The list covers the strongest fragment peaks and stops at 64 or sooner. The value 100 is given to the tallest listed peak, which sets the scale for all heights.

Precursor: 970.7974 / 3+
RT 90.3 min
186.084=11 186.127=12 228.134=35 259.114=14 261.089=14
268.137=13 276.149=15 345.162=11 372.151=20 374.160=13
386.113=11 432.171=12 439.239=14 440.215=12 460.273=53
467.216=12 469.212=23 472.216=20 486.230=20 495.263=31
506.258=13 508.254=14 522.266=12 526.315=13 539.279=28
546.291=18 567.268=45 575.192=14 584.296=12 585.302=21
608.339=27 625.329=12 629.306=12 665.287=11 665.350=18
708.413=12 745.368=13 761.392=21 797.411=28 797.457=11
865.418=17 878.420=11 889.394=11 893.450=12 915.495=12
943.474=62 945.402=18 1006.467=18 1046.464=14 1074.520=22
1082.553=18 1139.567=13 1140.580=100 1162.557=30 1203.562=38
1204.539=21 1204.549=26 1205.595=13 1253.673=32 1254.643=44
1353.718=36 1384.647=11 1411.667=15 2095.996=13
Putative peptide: (pyro)-QVQRPGFFMEPTVFTGVEDHMYLAK
How sure: 90%
Chemical formula: C134H196N32O37S2
Intensity explained: 17%
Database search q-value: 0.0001
Source protein: 10-formyltetrahydrofolate dehydrogenase (Aldh1l2, A0A8I5ZRH3)
Position in protein: 799-823
Neutral mass: 2909.370 Da
Residues the ladder does not order: Q1-R4, P5-F8, P11-T15, G16-V17, E18-K25
Annotated peaks: 495.263 = b4, 745.368 = y6-NH3, 943.474 = b8, 1006.467 = y8, 1074.520 = b9, 1162.557 = y10, 1203.562 = b10, 1384.647 = b12-NH3

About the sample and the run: The sample originates from Rattus norvegicus. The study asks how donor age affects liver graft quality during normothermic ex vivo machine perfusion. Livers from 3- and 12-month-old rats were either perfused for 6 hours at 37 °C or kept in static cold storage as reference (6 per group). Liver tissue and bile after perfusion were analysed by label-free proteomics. Experimental condition: strain: Sprague-Dawley; material: liver tissue. Proteins were proteolysed with trypsin. Spectra from impact II.